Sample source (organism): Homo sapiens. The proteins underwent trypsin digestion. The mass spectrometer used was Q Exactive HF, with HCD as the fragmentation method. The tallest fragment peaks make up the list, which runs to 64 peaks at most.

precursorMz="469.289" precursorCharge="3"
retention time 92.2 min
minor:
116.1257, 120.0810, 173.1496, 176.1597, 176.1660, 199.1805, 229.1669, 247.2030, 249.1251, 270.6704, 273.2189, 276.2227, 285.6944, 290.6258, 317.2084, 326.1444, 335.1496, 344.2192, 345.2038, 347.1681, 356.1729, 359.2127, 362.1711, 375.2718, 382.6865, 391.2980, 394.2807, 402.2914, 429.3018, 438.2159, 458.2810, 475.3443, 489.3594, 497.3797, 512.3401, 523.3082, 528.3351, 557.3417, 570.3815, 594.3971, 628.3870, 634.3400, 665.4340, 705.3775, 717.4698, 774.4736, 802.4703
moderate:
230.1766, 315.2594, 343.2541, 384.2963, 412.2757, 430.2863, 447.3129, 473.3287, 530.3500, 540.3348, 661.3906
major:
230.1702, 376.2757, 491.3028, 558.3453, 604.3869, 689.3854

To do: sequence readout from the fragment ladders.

The precursor sits at m/z 469.289 with charge 3+, so the neutral mass is 1404.845 Da.

The y series goes from the C-terminus, and its starting value is water plus a proton (19.018):
y1 376.2757: +357.2579 = K(+229.16)
y2 491.3028: +115.0271 = D
y3 604.3869: +113.0841 = L/I
y4 717.4698: +113.0829 = L/I
Last y ion to whole peptide (MH+): 688.38 = a gap, not read here

We read the b series from the N-terminus, starting from a proton (1.007):
b1 343.2541: +342.2468 = L/I with the terminal +229.16
b2 430.2863: +87.0322 = S
b3 558.3453: +128.0590 = Q
b4 689.3854: +131.0401 = M
b5 802.4703: +113.0849 = L/I
From: last b ion; to: whole peptide (MH+ - H2O); difference: 585.37 = a gap, not read here

The peptide comes out as (tmt)-LSQMILDK(tmt), calculated mass 1404.842 Da. The ladders do not distinguish L from I.

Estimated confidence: very strong, 99%
Peak assignments: b3 (558.3453), y1 (376.2757), y2 (491.3028), cleaved tag (230.1702), b4 (689.3854), y3 (604.3869), b2 (430.2863), a3 (530.3500), b1 (343.2541), a4 (661.3906), b3-18 (540.3348), b2-18 (412.2757), a1 (315.2594), y4 (717.4698), b5 (802.4703), a2 (402.2914), a5 (774.4736)